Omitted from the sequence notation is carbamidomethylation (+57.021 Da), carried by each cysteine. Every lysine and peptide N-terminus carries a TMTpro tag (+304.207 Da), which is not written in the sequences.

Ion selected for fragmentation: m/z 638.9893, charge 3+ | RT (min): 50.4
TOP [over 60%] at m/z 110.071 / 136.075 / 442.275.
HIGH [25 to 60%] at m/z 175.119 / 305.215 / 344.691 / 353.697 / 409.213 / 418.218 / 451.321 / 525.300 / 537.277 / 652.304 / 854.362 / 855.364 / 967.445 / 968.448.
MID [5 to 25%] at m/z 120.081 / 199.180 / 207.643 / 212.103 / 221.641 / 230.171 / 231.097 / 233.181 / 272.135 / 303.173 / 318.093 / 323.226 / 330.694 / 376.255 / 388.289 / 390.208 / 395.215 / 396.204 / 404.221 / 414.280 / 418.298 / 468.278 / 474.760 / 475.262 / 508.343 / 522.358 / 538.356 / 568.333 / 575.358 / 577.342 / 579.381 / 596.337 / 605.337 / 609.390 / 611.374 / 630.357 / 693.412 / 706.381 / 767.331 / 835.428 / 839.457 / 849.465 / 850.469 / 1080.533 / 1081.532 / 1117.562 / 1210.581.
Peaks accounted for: {"110.071": "imm(H)", "120.081": "imm(F)", "136.075": "imm(Y)", "175.119": "y1", "221.641": "b1(2+)", "231.097": "int(TE)", "272.135": "y2-NH3", "303.173": "b2(2+)", "305.215": "intact tag", "318.093": "int(SDD)", "344.691": "b3-H2O(2+)", "353.697": "b3(2+)", "390.208": "y3", "409.213": "b4-H2O(2+)", "414.280": "a1", "418.218": "b4(2+)", "442.275": "b1", "474.760": "b5(2+)", "537.277": "y4", "577.342": "a2", "605.337": "b2", "652.304": "y5", "706.381": "b3", "767.331": "y6", "835.428": "b4", "854.362": "y7", "855.364": "y7 iso1", "967.445": "y8", "968.448": "y8 iso1", "1080.533": "y9"}
Top hit: HYTELLSDDFTNR
Conf.: very strong, 99%
Elemental formula: C78[13C]7H128N20[15N]2O28 | Calculated monoisotopic mass: 1913.9444 Da | Precursor error: +0.9 ppm | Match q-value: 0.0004 | Protein: Chromosome transmission fidelity protein 18 homolog (CHTF18, Q8WVB6) | Precursor neutral mass: 1913.946 Da | Residues the ladder does not order: T11-N12

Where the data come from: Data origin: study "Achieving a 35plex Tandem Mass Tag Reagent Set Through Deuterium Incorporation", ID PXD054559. Sample source (organism): Homo sapiens. Sample conditions: material: cells. Enzymatic digestion was performed using trypsin. Precursors were fragmented using HCD.